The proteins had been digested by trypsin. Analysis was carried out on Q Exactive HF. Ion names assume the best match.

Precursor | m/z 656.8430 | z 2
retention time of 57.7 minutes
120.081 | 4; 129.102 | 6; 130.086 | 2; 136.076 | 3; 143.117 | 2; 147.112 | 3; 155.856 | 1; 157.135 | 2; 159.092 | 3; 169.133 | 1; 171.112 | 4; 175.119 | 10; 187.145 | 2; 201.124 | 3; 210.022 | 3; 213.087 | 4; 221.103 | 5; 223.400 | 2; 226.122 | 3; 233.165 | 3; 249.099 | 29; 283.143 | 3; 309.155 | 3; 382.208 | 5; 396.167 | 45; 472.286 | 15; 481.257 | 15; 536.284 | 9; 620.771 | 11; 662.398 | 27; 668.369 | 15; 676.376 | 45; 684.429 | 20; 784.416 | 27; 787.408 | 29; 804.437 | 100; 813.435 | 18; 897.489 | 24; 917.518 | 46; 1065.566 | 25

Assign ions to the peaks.
120.081: immonium F; 175.119: y1+; 201.124: internal-SI; 221.103: a2+; 249.099: b2+; 396.167: b3+; 472.286: y4+; 676.376: y6+; 787.408: y7-NH3+; 804.437: y7+; 917.518: y8+

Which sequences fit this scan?
(pyro)-QHFIQGFPSIR - very strong

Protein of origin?
Thioredoxin domain-containing protein (CHLRE_02g104350v5, A0A2K3E2I4), residues 220 to 230.